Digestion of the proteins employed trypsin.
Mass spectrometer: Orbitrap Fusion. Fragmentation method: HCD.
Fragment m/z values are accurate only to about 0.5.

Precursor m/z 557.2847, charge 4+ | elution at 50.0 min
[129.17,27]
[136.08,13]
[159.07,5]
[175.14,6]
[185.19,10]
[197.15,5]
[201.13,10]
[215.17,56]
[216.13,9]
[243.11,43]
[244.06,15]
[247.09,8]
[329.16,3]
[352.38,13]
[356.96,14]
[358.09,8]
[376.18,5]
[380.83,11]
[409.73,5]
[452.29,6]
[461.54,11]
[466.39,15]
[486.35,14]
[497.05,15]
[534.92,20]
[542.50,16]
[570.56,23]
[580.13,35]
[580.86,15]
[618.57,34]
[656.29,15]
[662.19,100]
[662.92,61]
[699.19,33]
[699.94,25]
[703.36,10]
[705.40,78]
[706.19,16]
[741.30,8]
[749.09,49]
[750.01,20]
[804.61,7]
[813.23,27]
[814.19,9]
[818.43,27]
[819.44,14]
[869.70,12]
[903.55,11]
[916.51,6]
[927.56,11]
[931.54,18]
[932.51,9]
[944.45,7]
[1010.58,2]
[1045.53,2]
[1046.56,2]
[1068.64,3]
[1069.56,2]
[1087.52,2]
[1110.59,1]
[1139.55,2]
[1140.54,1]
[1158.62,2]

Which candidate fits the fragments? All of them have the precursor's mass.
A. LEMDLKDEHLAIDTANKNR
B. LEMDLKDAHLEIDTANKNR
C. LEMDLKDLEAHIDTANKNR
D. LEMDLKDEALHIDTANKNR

Pick C, LEMDLKDLEAHIDTANKNR.

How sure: confident
Peak assignments: y17+++ = 662.19 | a2 = 215.17 | y13++ = 749.09 | b2 = 243.11 | b10++ or y15+++ = 580.13 | y16+++ = 618.57 | y7 = 818.43 | y14++ or b14++ = 813.23 | y10++ = 570.56 | y9++ = 534.92 | y8 = 931.54 | y14+++ or b14+++ = 542.50 | y8++ = 466.39 | y7 M+1 = 819.44 | y6++ = 352.38 | y15++ = 869.70 | y10+++ = 380.83 | y12+++ = 461.54 | y6 = 703.36 | y8 M+1 = 932.51 | y1 = 175.14 | y7++ = 409.73 | y9 = 1068.64 | y10 = 1139.55 | b10 = 1158.62 | b9 = 1087.52